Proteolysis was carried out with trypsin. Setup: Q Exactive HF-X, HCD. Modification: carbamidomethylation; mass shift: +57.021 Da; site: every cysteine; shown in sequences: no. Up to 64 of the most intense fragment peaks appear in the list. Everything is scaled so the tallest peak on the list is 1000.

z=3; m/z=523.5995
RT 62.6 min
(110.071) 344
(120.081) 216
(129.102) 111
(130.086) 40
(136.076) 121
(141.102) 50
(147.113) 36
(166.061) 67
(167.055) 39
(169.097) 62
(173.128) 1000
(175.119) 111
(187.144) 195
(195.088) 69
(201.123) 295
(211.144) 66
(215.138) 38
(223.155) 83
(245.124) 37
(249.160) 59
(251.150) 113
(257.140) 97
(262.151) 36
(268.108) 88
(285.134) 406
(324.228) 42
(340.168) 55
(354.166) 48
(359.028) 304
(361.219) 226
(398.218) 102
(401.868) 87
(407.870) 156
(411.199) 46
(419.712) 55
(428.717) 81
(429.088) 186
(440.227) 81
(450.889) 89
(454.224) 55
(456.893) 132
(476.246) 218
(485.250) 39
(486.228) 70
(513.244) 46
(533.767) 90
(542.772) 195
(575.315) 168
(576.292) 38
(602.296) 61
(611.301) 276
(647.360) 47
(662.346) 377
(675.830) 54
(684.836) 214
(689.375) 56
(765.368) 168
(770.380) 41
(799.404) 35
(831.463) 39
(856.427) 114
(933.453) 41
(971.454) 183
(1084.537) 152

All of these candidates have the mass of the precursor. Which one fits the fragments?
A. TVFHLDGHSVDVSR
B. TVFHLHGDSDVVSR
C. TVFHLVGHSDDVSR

A
Number of matched b and y ions: 19 for A, 14 for B and 12 for C.

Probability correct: 0.99
Assigned peaks:
m/z 110.071: immonium H
m/z 120.081: immonium F
m/z 173.128: a(2)
m/z 175.119: y(1)
m/z 195.088: GH internal
m/z 201.123: b(2)
m/z 223.155: HL-28 internal
m/z 245.124: y(2)-17
m/z 251.150: HL internal
m/z 257.140: FH-28 internal
m/z 262.151: y(2)
m/z 285.134: FH internal
m/z 361.219: y(3)
m/z 398.218: FHL internal
m/z 407.870: y(11)^3
m/z 419.712: y(8)-18^2
m/z 428.717: y(8)^2
m/z 454.224: b(8)^2
m/z 456.893: y(12)^3
m/z 476.246: y(4)
m/z 485.250: b(4)
m/z 486.228: y(9)^2
m/z 513.244: FHLD internal
m/z 533.767: y(10)-18^2
m/z 542.772: y(10)^2
m/z 575.315: y(5)
m/z 602.296: y(11)-18^2
m/z 611.301: y(11)^2
m/z 662.346: y(6)
m/z 675.830: y(12)-18^2
m/z 684.836: y(12)^2
m/z 770.380: b(7)
m/z 799.404: y(7)
m/z 856.427: y(8)
m/z 971.454: y(9)
m/z 1084.537: y(10)